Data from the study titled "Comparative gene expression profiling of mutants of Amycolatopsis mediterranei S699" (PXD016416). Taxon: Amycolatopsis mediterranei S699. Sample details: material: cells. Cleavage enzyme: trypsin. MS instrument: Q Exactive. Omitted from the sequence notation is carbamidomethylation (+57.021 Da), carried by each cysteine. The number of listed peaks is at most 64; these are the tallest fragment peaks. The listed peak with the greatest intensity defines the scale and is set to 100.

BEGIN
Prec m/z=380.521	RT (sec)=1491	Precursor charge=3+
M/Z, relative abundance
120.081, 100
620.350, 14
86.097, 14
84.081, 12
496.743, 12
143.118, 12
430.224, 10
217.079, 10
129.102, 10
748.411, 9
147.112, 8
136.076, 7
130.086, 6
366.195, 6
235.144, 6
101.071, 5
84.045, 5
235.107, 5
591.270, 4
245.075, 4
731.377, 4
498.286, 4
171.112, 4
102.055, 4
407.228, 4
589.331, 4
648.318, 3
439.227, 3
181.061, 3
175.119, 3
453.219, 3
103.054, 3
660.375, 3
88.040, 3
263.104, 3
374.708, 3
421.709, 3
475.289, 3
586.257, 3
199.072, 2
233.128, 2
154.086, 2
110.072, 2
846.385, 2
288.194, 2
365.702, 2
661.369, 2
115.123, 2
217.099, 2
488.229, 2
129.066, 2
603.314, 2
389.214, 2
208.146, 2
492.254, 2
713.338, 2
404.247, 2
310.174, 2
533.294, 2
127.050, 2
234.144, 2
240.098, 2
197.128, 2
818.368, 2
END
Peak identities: 147.112 [y1], 310.174 [y2], 407.228 [y3], 620.350 [y5], 748.411 [y6], 374.708 [y6 2+], 439.227 [y7 2+], 496.743 [y8 2+], 263.104 [b2], 129.102 [y1-H2O], 130.086 [y1-NH3], 389.214 [y3-H2O], 731.377 [y6-NH3], 366.195 [y6-NH3 2+], 430.224 [y7-H2O 2+], 235.107 [a2], 245.075 [int(DE)], 84.045 [E-H2O immonium], 84.081 [K-NH3 immonium], 88.040 [D immonium], 101.071 [Q immonium], 102.055 [E immonium], 120.081 [F immonium], 136.076 [Y immonium]
Best match: FDEQGRPYK
Probability: 0.99
Calculated mass: 1138.5407 Da
Explained intensity: 65%
Backbone bonds with an ion: 7 of 8
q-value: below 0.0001
From protein: GMP reductase (guaB1, A0A9R0P5X9)
Location: 374-382
Neutral mass: 1138.541 Da